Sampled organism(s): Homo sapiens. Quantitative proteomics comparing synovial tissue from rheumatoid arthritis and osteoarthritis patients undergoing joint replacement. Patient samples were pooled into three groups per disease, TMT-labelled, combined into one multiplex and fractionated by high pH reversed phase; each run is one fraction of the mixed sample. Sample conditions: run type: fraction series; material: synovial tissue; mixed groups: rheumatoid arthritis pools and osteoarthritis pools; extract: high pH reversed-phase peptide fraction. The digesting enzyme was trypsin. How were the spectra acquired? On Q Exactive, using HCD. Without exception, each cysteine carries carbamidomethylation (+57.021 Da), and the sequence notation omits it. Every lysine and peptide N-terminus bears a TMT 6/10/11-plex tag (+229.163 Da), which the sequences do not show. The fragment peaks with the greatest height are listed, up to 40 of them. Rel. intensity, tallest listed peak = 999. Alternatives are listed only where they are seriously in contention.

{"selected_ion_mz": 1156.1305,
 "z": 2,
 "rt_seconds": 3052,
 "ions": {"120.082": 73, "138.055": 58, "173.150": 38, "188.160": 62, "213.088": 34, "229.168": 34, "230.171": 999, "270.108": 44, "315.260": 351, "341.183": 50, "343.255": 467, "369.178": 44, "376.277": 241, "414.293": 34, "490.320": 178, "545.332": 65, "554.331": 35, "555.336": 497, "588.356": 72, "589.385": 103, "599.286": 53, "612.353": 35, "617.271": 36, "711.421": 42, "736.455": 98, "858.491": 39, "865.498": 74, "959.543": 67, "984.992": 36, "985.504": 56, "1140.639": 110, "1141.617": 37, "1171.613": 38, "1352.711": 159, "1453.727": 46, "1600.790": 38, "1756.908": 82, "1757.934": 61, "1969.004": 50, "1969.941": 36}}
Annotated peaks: 376.277 (y1), 490.320 (y2), 589.385 (y3), 736.455 (y4), 865.498 (y5), 1140.639 (y7), 1352.711 (y9), 1453.727 (y10), 1600.790 (y11), 1756.908 (y13), 1969.004 (y15), 984.992 (y15^2), 343.255 (b1), 555.336 (b3), 612.353 (b4), 711.421 (b5), 858.491 (b6), 959.543 (b7), 1171.613 (b9), 315.260 (a1), 213.088 (int(PN[Deamidated])), 270.108 (int(PN[Deamidated]G)), 369.178 (int(PN[Deamidated]GV)), 120.082 (immonium F), 230.171 (whole tag)
Proposed peptide: LPN[Deamidated]GVFTPDFQEFVNK [firm, 98%]
Mods: deamidation on N3
Chemical formula: C103[13C]8H165N21[15N]2O30
Precursor error: +7.0 ppm
Cleavages seen: 12 of 15
Protein match: Dual specificity mitogen-activated protein kinase kinase 2 (MAP2K2, P36507)
Residues: 333-348
Measured neutral mass: 2310.246 Da